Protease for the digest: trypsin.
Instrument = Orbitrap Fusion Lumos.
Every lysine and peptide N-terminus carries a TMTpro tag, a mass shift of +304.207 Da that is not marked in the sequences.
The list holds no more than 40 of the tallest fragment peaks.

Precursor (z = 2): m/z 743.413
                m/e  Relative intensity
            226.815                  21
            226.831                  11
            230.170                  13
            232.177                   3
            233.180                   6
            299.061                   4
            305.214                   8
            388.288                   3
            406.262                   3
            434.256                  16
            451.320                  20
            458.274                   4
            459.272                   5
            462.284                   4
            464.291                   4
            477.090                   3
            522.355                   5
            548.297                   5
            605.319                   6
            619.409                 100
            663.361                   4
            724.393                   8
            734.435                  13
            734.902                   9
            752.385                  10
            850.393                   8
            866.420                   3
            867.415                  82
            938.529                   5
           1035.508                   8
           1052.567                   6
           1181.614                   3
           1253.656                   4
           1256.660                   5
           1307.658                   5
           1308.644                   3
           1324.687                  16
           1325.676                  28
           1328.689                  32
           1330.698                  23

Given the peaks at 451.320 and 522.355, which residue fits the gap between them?
Observed 71.035, residue mass 71.037, matched to alanine (A).

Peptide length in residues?
Its length is 8 residues.

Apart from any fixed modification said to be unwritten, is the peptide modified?
No modification to report.

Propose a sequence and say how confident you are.
ENGFDPAK - firm, 99%

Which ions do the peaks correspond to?
305.21 is tag ion; 406.26 is a1; 434.26 is b1; 451.32 is y1; 522.36 is y2; 548.30 is b2; 605.32 is b3; 619.41 is y3; 724.39 is a4; 734.44 is y4; 734.90 is p-NH3++; 752.39 is b4; 850.39 is b5-NH3; 867.42 is b5; 938.53 is y6; 1035.51 is b7; 1052.57 is y7

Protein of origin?
Type III pantothenate kinase (coaX, Q6MHI0), residues 49 to 56.